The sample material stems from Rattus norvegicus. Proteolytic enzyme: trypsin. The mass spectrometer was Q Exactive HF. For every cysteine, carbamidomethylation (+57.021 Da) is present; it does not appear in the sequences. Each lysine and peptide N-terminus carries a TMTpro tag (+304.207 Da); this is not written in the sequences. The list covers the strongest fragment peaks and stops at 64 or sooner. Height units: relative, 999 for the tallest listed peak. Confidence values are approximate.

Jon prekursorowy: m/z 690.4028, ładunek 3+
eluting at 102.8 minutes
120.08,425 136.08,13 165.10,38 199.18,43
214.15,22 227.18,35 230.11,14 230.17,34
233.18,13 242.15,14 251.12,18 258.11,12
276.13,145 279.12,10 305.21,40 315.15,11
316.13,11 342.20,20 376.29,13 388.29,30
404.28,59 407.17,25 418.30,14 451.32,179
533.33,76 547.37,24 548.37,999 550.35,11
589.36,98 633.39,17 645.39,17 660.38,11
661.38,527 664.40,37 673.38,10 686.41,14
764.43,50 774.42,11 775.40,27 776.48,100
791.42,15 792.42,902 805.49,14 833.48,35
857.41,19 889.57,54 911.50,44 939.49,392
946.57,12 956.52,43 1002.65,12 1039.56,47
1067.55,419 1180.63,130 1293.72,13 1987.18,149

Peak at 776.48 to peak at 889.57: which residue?
The match is leucine or isoleucine (L/I): gap 113.09, residue mass 113.08.

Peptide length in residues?
12 residues.

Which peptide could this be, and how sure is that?
VEQMFQILLDPK
Confidence: 99%
Next best: none close

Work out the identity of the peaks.
y2 (548.37), b4 (792.42), b3 (661.38), imm(F) (120.08), b6 (1067.55), b5 (939.49), y1 (451.32), internal FQ (276.13), b7 (1180.63), y4 (776.48), b2 (533.33), b1 (404.28), y5 (889.57), a4 (764.43), a6 (1039.56), a5 (911.50), internal IL-CO (199.18), cleaved tag (305.21), internal IL (227.18), b4-NH3 (775.40), internal QMF (407.17), internal QI-CO (214.15), internal LLD (342.20), internal MF-CO (251.12), a3 (633.39), y3-H2O (645.39), internal QI (242.15), internal EQ-CO (230.11), b8 (1293.72), a1 (376.29), y6 (1002.65), internal EQ (258.11), b4-H2O (774.42), internal MF (279.12)

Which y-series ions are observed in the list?
y1, y2, y4, y5 and y6.

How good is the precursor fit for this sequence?
From the calculated m/z, 690.4035, an error of -1.1 ppm follows.